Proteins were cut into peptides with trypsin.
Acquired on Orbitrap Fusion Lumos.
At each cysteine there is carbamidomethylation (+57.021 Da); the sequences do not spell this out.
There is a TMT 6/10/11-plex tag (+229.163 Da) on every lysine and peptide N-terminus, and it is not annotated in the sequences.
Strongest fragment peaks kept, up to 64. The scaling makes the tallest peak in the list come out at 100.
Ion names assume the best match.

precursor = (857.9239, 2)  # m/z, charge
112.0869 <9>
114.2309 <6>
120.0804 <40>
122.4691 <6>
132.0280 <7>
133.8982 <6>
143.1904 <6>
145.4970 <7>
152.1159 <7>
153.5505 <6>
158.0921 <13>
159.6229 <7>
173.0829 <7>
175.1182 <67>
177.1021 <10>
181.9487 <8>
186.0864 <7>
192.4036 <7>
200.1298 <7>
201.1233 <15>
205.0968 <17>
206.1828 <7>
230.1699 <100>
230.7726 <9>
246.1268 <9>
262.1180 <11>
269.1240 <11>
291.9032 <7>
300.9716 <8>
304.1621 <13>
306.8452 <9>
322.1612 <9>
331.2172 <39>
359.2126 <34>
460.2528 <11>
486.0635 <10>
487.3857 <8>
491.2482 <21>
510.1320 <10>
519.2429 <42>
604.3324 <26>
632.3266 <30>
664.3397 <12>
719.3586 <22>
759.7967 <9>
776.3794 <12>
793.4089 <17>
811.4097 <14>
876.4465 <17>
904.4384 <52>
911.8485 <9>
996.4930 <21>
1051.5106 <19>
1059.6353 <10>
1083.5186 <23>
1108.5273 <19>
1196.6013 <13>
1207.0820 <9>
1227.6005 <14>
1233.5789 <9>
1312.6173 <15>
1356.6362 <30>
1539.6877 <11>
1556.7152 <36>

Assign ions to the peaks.
112.0869: immonium R-17, 120.0804: immonium F, 158.0921: y1-17, 175.1182: y1, 177.1021: internal FG-28, 186.0864: internal GQ, 201.1233: internal LS, 205.0968: internal FG, 230.1699: intact tag, 262.1180: internal GFG, 304.1621: y2, 331.2172: a1, 359.2126: b1, 460.2528: y4, 491.2482: a2, 519.2429: b2, 604.3324: a3, 632.3266: b3, 664.3397: y6, 719.3586: b4, 776.3794: b5, 811.4097: y7, 876.4465: a6, 904.4384: b6, 996.4930: y9, 1051.5106: b7, 1083.5186: y10, 1108.5273: b8, 1196.6013: y11, 1312.6173: b10, 1356.6362: y12

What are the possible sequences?
1. ECLSGQFGFGVER: 0.99

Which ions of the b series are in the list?
b1, b2, b3, b4, b5, b6, b7, b8 and b10.

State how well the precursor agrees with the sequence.
Error -0.9 ppm vs. calculated m/z 857.9246.